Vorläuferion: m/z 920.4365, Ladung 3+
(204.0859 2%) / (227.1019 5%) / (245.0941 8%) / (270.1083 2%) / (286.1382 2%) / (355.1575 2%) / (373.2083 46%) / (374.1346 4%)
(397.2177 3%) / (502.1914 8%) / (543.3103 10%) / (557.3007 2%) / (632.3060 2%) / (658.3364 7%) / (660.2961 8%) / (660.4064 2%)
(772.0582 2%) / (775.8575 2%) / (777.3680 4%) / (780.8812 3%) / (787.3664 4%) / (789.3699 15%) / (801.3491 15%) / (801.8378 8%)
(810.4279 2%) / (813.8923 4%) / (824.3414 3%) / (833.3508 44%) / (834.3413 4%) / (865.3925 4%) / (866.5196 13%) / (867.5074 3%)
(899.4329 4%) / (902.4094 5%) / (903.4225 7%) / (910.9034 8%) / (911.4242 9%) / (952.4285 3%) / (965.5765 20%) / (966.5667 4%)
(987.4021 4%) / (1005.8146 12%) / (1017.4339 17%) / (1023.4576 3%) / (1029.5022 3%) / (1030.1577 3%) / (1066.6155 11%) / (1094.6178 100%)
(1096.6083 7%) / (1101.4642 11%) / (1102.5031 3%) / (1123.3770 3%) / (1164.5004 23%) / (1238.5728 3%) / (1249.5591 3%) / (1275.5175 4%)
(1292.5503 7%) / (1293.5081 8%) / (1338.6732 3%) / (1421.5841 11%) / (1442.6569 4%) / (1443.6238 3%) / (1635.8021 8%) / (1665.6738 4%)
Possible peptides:
1. TTTPRPVIVEPM(+15.99)EQFDDEDGLPEK	99%
Mods: oxidation on M12 | Calculated monoisotopic mass: 2758.3007 Da | Error: -4.7 ppm | Share of listed intensity explained: 65% | Backbone bonds with an ion: 12 of 23 | Protein: Paraspeckle component 1 (PSPC1, Q8WXF1) | Residues: 224-247 | Taxon: Homo sapiens | Residues whose order the peaks leave open: T1-R5, P6-I8, P11-M12, D17-E18, G20-L21, P22-K24
Peak labels: 373.21 y3+ | 543.31 y5+ | 658.34 y6+ | 902.41 y8+ | 1017.43 y9+ | 1164.50 y10+ | 1292.55 y11+ | 1421.58 y12+ | 1665.67 y14+ | 833.35 y14++ | 557.30 b5+ | 866.52 b8+ | 965.58 b9+ | 1094.62 b10+ | 1275.52 y11-NH3+ | 801.35 y14-CH4SO++ | 824.34 y14-H2O++ | 286.14 b3-H2O+ | 1066.62 a10+ | 227.10 internal-EP | 245.09 internal-PM(+15.99) | 374.13 internal-EPM(+15.99) | 502.19 internal-PM(+15.99)EQ

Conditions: The origin of the sample is Homo sapiens. Sample details: run type: fraction series; material: cell lysate tryptic digest; method: 2D SCX-RP UHPLC-MS/MS, long gradients; fraction: SCX 50 mM salt step. The experiment used HCD for fragmentation.